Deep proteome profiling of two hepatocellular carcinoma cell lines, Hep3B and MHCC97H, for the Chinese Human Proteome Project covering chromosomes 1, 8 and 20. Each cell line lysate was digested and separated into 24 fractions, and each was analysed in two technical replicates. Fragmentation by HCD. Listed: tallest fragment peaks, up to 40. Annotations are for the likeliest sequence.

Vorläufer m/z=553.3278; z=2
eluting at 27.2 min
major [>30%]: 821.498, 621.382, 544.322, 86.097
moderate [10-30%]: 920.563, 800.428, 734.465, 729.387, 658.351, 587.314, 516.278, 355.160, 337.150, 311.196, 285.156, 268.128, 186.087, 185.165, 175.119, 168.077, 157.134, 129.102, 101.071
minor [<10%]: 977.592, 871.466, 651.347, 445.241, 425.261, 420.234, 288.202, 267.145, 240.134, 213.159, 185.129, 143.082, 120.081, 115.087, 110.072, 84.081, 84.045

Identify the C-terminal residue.
R = arginine.

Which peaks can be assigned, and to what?
imm(Q-NH3): 84.045
imm(L/I): 86.097
a_1: 101.071
imm(H): 110.072
b_2-H2O: 168.077
y_1: 175.119
b_2: 186.087
b_3-H2O: 267.145
b_3-NH3: 268.128
b_3: 285.156
y_2: 288.202
y_5++: 311.196
b_4-NH3: 355.160
y_3: 425.261
precursor-H2O++: 544.322
y_5: 621.382
y_6: 734.465
y_7: 821.498
y_8: 920.563
y_9: 977.592

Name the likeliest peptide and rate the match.
QGVSLPVHLR
Confidence: 99%
Also possible: nothing close

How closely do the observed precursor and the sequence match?
Since the calculated m/z is 553.3275, the error works out to +0.6 ppm.

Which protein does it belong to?
Large ribosomal subunit protein mL39 (MRPL39, Q9NYK5), residues 298 to 307.

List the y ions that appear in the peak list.
y1, y2, y3, y5, y6, y7, y8 and y9.

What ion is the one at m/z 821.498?
m/z 821.498 is assigned as y_7, that is, the last 7 residues (SLPVHLR), charge 1+.